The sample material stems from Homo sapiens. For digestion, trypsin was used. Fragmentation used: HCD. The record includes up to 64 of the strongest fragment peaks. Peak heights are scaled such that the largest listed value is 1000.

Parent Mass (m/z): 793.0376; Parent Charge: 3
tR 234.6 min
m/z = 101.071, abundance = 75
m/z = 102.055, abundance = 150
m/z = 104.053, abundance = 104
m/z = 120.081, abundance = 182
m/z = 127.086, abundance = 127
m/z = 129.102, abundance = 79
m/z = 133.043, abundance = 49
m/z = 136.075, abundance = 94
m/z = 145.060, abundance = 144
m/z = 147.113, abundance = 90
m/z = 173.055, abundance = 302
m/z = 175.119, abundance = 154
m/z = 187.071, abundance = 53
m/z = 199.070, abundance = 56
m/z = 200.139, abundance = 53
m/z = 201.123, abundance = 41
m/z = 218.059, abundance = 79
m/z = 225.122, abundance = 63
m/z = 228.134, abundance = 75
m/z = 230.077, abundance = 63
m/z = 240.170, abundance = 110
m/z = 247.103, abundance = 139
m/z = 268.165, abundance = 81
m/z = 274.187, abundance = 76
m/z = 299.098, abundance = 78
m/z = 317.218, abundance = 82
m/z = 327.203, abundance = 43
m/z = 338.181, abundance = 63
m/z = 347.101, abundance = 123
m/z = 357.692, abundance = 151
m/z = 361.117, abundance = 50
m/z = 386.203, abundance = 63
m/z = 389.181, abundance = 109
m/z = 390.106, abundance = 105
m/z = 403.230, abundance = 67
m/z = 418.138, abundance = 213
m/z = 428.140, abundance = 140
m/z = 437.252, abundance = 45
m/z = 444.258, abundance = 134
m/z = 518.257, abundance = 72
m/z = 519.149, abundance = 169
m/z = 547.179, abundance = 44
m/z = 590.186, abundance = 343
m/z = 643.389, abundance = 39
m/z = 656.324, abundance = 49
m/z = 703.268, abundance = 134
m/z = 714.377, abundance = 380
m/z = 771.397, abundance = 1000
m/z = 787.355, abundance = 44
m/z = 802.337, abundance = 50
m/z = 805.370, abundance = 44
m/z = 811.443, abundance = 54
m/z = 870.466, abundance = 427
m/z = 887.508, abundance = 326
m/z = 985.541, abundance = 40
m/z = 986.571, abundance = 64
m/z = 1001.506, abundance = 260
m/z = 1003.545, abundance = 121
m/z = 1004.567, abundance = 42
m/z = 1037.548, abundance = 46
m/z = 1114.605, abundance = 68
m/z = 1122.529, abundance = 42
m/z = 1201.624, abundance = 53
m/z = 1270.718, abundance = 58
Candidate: (carb)-EGC(cam)EAIVDTGTSLMVGPVDEVR
Posterior probability: 99%
PTMs: carbamylation on the N-terminus and carbamidomethylation on C3; Monoisotopic mass: 2376.0937 Da; Precursor error: -1.2 ppm; Source protein: Cathepsin D (CTSD, P07339); Order taken from the database: D8-T11, S12-L13, P17-V18
Marked peaks: imm E (102.06); imm M (104.05); imm C(cam) (133.04); a1+ (145.06); b1+ (173.06); y1+ (175.12); SL internal (201.12); GC(cam) internal (218.06); b2+ (230.08); y2+ (274.19); GC(cam)E internal (347.10); y6++ (357.69); C(cam)EA internal (361.12); y7++ (386.20); b3+ (390.11); y3+ (403.23); GC(cam)EA internal (418.14); y4+ (518.26); b4+ (519.15); b5+ (590.19); b6+ (703.27); y6+ (714.38); y7+ (771.40); parent-NH3+++ (787.36); b7+ (802.34); y8+ (870.47); y9+ (1001.51); y11+ (1201.62)